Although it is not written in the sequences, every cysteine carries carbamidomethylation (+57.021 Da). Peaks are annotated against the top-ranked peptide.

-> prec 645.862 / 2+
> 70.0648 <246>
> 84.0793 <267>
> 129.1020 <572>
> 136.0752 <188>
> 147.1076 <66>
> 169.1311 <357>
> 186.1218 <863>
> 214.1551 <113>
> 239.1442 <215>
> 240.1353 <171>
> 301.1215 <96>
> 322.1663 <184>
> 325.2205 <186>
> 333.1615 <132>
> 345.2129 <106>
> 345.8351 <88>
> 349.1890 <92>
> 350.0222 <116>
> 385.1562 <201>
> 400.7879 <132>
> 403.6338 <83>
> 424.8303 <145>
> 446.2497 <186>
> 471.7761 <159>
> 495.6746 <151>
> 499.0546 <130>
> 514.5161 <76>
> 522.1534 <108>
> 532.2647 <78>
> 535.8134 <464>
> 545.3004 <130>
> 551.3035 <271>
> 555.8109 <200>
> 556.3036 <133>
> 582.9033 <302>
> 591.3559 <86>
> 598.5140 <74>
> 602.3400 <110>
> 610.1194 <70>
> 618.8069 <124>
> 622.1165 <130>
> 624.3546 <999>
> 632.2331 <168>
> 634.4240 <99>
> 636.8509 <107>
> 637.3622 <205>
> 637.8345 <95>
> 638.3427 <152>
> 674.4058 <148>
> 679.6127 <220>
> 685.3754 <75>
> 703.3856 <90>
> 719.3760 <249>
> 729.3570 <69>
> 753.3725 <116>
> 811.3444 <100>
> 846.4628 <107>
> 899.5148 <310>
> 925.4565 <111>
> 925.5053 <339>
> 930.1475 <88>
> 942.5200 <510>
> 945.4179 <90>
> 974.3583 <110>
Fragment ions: no assignments
Putative peptide: none found
Neutral mass: 1289.709 Da

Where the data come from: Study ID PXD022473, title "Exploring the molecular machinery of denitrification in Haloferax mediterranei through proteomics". organism=Haloferax mediterranei ATCC 33500. Sample conditions: strain: R-4 (ATCC 33500); material: membrane fraction (detergent micelles); genotype: wild type; treatment: anaerobic with 50 mM nitrate (denitrifying); time: 6 days anaerobic incubation; medium: 20% salt water with 0.5% yeast extract; extract: Triton X-100 solubilised membrane proteins; method: reversed-phase peptide LC, positive ESI QTOF, Auto MS/MS. The proteins underwent trypsin digestion. Ions fragmented via CID.